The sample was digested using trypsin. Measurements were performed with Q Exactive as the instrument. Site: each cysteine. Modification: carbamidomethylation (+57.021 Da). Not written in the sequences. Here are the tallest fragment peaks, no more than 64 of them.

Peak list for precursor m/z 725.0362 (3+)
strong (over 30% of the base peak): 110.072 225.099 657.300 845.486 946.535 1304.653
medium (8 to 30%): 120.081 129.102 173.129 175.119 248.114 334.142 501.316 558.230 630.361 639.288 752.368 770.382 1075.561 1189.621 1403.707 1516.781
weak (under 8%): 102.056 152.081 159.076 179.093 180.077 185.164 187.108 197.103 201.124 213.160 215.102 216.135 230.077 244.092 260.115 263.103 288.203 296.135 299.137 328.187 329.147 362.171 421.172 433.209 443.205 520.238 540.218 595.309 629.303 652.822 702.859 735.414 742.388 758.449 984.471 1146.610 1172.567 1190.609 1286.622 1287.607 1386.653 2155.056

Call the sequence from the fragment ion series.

At charge 3+, a precursor m/z of 725.0362 gives a neutral mass of 2172.087 Da.

From the C-terminus, the y series, with water plus one proton (19.018) as its origin:
y1 175.119: +156.101 = R
y2 288.203: +113.084 = L/I
y4 501.316: +213.113 = maybe G + R, or N + V; order not shown
y5 630.361: +129.045 = E
y6 758.449: +128.088 = K
y7 845.486: +87.037 = S
y8 946.535: +101.049 = T
y9 1075.561: +129.026 = E
y10 1189.621: +114.060 = N
y11 1304.653: +115.032 = D
y12 1403.707: +99.054 = V
y13 1516.781: +113.074 = L/I
What remains between the final y ion and the whole peptide (MH+)? 656.31 = a gap of unknown composition

With a proton (1.007) as the starting point, the b ladder from the N-terminus reads:
b2 225.099: +224.092 = maybe H + S; order not shown
b3 296.135: +71.036 = A
b4 443.205: +147.070 = F
b5 558.230: +115.025 = D
b6 657.300: +99.070 = V
b7 770.382: +113.082 = L/I
b9 984.471: +214.089 = maybe D + V; order not shown

What the steps support is [224.092]AFDVLVDNETSKE[213.113]LR; they leave the rest open. Any L could be I.

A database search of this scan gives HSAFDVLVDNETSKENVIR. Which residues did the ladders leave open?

The gap of 224.092 is HS, calculated 224.091.
The gap of 213.113 is NV, calculated 213.111.
Peptide mass: 2172.081 Da (calculated).

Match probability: 99%
Matched peaks: y1 at 175.119, y2 at 288.203, y4 at 501.316, y5 at 630.361, y6 at 758.449, y7 at 845.486, y8 at 946.535, y9 at 1075.561, y10 at 1189.621, y10²⁺ at 595.309, y11 at 1304.653, y11²⁺ at 652.822, y12 at 1403.707, y13 at 1516.781, b2 at 225.099, b3 at 296.135, b4 at 443.205, b5 at 558.230, b6 at 657.300, b6²⁺ at 329.147, b7 at 770.382, b9 at 984.471, y11-H2O at 1286.622, y11-NH3 at 1287.607, b5-H2O at 540.218, b6-H2O at 639.288, b7-H2O at 752.368, a2 at 197.103, a6 at 629.303, a7 at 742.388, int. SA at 159.076, int. VL-CO at 185.164, int. DV-CO at 187.108, int. VL at 213.160, int. DV at 215.102, int. SK at 216.135, int. DN at 230.077, int. NE at 244.092, int. FD at 263.103, int. DVL at 328.187, int. AFD at 334.142, int. FDV at 362.171, int. SAFD at 421.172, int. AFDV at 433.209, immonium E at 102.056, immonium H at 110.072, immonium F at 120.081